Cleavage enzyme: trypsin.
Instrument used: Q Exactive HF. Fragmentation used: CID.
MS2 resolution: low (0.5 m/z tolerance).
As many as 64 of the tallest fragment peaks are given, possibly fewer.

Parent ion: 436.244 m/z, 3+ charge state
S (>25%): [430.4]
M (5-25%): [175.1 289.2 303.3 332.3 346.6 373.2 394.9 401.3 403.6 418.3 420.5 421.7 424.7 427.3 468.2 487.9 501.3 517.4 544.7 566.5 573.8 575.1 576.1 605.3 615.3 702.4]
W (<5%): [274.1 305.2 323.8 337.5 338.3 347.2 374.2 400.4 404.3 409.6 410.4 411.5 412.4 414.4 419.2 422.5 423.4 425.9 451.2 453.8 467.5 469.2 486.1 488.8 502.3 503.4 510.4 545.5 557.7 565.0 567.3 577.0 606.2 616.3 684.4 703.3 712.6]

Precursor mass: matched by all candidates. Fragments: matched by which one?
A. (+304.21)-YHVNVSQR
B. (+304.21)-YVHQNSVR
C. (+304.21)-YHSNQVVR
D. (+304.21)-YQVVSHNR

Answer: C, (+304.21)-YHSNQVVR. b and y ions matched: 9 for A, 7 for B, 15 for C and 6 for D.

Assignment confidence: very strong, 99%
Fragment annotation:
prec-H2O+++ 430.4
b1+ 468.2
b2++ 303.3
y6+ 702.4
b3++ 346.6
y5+ 615.3
y4+ 501.3
y1+ 175.1
b2+ 605.3
y3+ 373.2
y6+ isotope 703.3
b1+ isotope 469.2
y5+ isotope 616.3
y2+ 274.1
y4+ isotope 502.3
b2+ isotope 606.2